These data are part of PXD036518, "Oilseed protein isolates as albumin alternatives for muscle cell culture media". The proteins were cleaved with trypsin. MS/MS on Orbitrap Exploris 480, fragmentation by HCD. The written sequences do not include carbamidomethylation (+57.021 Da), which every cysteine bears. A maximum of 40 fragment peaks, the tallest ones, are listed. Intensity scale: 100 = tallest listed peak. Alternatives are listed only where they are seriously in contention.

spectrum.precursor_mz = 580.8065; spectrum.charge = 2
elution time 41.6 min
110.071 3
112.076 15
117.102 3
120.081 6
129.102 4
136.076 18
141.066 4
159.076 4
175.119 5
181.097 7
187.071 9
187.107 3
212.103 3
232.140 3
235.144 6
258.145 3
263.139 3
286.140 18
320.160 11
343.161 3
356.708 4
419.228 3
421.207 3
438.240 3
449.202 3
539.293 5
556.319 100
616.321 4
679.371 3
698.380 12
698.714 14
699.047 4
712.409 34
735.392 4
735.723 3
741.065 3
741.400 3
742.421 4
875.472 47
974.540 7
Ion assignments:
y1 +R	175.12
y2 +G	232.14
y5 +PNL	556.32
y6 +K[+27.9949]	712.41
y6(2+)	356.71
y7 +Y	875.47
y7(2+)	438.24
y8 +V	974.54
b2 +AD	187.07
b3 +V	286.14
b4 +Y	449.20
y5-NH3	539.29
b6-NH3(2+)	343.16
a2	159.08
a3	258.15
a4	421.21
internal-PN	212.10
internal-VY-CO	235.14
internal-VY	263.14
internal-YK[+27.9949]	320.16
internal-VYK[+27.9949]	419.23
imm(Y)	136.08
Matches: {"ADVYK[+27.9949]PNLGR": "90%"}
Precursor mass error: -0.1 ppm
Explained intensity: 75%
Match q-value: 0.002